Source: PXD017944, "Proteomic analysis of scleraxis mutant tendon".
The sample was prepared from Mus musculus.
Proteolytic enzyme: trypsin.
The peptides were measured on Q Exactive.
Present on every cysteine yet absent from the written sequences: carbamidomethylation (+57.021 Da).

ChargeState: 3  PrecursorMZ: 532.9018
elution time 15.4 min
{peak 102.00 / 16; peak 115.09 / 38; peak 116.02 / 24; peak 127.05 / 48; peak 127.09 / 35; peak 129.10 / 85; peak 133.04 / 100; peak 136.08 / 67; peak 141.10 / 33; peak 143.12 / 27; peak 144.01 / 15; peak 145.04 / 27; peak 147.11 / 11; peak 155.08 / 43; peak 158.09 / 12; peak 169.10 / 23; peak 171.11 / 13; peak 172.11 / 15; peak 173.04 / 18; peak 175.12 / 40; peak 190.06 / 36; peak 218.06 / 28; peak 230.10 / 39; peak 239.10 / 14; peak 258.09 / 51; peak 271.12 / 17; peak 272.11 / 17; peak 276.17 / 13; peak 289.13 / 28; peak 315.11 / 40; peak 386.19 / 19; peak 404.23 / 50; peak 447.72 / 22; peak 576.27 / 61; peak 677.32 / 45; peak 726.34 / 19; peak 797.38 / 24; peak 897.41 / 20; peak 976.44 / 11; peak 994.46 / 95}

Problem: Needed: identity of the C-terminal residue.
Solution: Arginine (R).

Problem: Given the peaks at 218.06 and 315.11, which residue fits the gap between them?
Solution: Gap: 97.05 | Match: proline (P) | Residue mass: 97.05

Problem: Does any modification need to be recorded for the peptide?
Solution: No reportable modification.

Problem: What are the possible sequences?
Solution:
1) CGPCKPGYTGDQTR 0.99

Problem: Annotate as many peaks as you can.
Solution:
133.04	a1
994.46	y9
136.08	immonium Y
576.27	y5
258.09	internal PC
404.23	y3
677.32	y6
155.08	internal GP
175.12	y1
315.11	b3
230.10	internal PC-28
190.06	a2
127.09	internal GP-28
289.13	internal CK
218.06	b2
897.41	y8
386.19	internal PCK
276.17	y2
158.09	y1-17
976.44	y9-18